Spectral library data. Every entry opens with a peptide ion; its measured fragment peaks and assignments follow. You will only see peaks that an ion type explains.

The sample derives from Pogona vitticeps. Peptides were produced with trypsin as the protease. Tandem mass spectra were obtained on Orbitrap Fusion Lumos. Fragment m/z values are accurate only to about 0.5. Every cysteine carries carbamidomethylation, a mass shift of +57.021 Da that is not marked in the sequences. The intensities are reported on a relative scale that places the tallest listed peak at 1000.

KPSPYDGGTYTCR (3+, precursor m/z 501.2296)
226.18,"183" = b2;
313.31,"206" = b3;
398.72,"182" = y7-H2O^2;
436.28,"1000" = y3;
495.47,"527" = precursor-H2O^3;
573.48,"389" = b5;
586.44,"325" = y10-H2O^2;
599.30,"704" = y4;
678.51,"180" = y12-H2O^2;
688.37,"261" = b6;
700.37,"218" = y5;
757.37,"175" = y6;
796.42,"278" = y7-H2O;
802.37,"541" = b8;
885.49,"192" = b9-H2O;
903.44,"268" = b9;
911.42,"328" = y8-H2O
How sure: high, 99%

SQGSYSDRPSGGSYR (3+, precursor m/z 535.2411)
216.18,"66" = b2;
440.33,"98" = y8^2;
497.79,"28" = y9^2;
541.48,"124" = y10^2;
622.99,"146" = y11^2;
666.48,"124" = y12^2;
695.03,"1000" = y13^2;
723.33,"56" = y7
How sure: high, 99%

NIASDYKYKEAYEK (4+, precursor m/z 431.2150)
200.19,"477" = a2;
408.14,"999" = y9^3;
446.52,"244" = y10^3;
465.89,"436" = y7^2;
469.48,"228" = b8-H2O^2 or y11-H2O^3;
475.46,"498" = y11^3;
510.38,"312" = y4;
529.67,"401" = y8^2;
602.40,"208" = y9-H2O^2;
611.46,"674" = y9^2;
639.36,"397" = y5;
668.99,"594" = y10^2;
712.55,"1000" = y11^2;
767.46,"200" = y6;
930.52,"406" = y7
How sure: high, 99%